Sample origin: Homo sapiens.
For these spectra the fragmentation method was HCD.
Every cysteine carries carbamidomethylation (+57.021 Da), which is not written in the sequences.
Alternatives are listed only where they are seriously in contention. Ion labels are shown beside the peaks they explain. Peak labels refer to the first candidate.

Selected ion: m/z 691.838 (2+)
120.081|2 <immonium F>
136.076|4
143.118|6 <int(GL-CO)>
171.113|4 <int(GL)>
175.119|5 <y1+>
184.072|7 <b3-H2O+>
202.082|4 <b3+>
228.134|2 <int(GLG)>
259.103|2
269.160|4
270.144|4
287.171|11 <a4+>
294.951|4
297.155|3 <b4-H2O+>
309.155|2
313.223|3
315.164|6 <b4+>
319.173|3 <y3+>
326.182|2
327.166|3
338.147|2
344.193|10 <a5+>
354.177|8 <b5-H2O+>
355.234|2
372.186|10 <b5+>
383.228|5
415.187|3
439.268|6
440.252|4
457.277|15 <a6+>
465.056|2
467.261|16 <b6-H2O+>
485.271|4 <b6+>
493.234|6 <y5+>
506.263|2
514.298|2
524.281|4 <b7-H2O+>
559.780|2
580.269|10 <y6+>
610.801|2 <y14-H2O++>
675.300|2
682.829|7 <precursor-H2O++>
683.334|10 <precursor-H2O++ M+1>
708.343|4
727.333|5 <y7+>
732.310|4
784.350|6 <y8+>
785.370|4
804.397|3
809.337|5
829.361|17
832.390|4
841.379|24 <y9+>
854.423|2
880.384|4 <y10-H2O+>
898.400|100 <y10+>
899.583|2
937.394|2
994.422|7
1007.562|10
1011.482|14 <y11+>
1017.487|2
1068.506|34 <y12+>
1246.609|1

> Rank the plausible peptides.
GSGLGIGGGFSSSSGR
ID confidence: confident
Competing matches: none

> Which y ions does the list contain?
y1, y3, y5, y6, y7, y8, y9, y10, y11 and y12.

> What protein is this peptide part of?
Keratin, type II cytoskeletal 6C (KRT6C, P48668), residues 518 to 533.

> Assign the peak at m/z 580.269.
The annotation at m/z 580.269 is y6+, which stands for the last 6 residues (SSSSGR), charge 1+.

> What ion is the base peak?
The m/z 898.400 peak is y10+, meaning the last 10 residues (GGGFSSSSGR), charge 1+.